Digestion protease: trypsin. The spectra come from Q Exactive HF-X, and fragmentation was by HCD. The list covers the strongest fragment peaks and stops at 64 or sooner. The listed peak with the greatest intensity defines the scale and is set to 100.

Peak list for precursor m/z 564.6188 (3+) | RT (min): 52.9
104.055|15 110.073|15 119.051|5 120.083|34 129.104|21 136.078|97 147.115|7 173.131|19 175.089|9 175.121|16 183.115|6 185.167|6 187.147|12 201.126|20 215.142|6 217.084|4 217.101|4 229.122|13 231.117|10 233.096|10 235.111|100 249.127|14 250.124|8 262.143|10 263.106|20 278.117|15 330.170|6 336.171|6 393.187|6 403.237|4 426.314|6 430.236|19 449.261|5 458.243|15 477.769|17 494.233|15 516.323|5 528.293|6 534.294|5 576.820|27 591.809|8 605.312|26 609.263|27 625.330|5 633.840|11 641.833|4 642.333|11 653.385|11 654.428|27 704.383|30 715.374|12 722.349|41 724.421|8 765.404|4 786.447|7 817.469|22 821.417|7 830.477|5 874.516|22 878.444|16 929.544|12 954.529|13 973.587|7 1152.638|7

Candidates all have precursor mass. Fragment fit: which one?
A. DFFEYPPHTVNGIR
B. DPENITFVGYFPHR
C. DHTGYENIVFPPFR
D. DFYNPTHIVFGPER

Answer: D
Count the b and y ions that match: 4 for A, 1 for B, 1 for C and 13 for D.

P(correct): 99%
Peak assignments:
- 175.121: y1+
- 458.243: y4+
- 605.312: y5+
- 704.383: y6+
- 817.469: y7+
- 954.529: y8+
- 477.769: y8++
- 528.293: y9++
- 1152.638: y10+
- 576.820: y10++
- 633.840: y11++
- 715.374: y12++
- 263.106: b2+
- 625.330: y11-NH3++
- 235.111: a2+
- 250.124: YN-CO internal
- 278.117: YN internal
- 336.171: PTH internal
- 110.073: immonium H
- 120.083: immonium F
- 136.078: immonium Y